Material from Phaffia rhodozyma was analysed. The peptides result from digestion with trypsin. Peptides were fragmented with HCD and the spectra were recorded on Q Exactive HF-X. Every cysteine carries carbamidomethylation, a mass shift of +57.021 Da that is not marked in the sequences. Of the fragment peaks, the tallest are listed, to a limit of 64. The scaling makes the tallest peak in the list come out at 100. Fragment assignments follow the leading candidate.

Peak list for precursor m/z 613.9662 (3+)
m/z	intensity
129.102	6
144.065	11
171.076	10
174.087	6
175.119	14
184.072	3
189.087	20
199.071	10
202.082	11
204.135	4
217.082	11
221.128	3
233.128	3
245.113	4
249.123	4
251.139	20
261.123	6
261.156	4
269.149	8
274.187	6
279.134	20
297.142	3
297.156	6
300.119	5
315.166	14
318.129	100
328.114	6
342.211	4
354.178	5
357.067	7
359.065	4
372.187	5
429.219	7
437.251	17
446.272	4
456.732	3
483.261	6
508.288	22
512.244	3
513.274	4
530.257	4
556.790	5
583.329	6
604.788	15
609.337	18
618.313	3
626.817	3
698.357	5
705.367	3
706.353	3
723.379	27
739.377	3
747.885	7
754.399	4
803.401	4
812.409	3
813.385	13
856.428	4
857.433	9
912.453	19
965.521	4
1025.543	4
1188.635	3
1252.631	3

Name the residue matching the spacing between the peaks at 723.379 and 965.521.
The gap is 242.142, which matches lysine (K) with a diglycine remnant of ubiquitin, residue mass 242.138.

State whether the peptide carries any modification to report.
Yes, the following: a diglycine remnant of ubiquitin on K4 and a diglycine remnant of ubiquitin on K8.

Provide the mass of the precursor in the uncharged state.
Mass (neutral) 1838.877 Da, computed as (m/z − 1.00728) × 3.

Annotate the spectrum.
y1 +R	175.12
y2 +V	274.19
y3 +Y	437.25
y4 +A	508.29
y5 +T	609.34
y6 +N	723.38
y7 +K[+114.0429]	965.52
y7 2+	483.26
y10 +GTE	1252.63
y10 2+	626.82
y11 2+ +K[+114.0429]	747.89
y12 2+ +E	812.41
b2 +DT	217.08
y6-H2O	705.37
y6-NH3	706.35
y11-NH3 2+	739.38
y12-H2O 2+	803.40
b2-H2O	199.07
b3-H2O	328.11
a2	189.09
a3	318.13
internal EK[+114.0429]-H2O	354.18
internal EK[+114.0429]	372.19
internal TEK[+114.0429]G	530.26

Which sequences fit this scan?
DTEK[+114.0429]GTEK[+114.0429]NTAYVR (probable, 90%)